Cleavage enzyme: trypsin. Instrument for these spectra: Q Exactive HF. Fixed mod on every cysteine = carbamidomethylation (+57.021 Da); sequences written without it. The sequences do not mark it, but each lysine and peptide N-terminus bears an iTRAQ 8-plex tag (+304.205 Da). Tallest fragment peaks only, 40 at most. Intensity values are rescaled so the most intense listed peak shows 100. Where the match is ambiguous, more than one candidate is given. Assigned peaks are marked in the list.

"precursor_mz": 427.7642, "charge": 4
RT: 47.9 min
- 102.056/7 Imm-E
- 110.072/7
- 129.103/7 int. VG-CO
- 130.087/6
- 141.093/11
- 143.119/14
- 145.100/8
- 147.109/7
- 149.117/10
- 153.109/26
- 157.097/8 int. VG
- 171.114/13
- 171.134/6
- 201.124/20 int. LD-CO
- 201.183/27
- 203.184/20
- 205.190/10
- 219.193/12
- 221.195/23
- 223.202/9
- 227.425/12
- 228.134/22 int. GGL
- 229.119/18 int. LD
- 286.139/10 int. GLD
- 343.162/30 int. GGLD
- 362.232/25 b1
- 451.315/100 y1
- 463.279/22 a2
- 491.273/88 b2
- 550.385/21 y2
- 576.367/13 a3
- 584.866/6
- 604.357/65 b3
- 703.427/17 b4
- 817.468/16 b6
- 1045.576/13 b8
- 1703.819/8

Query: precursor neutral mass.
The value is 1707.028 Da, the product of (m/z − 1.00728) and 4.

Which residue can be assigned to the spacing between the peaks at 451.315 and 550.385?
A difference of 99.070 is observed; it matches valine (V), residue mass 99.068.

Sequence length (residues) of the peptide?
Peptide length = 11 residues.

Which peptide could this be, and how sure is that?
GELVGGLDIVK - 99%

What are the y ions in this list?
y1 and y2.

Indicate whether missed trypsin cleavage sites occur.
Zero.

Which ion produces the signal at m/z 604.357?
The peak at m/z 604.357 is assigned to b3, which represents the first 3 residues (GEL), charge 1+.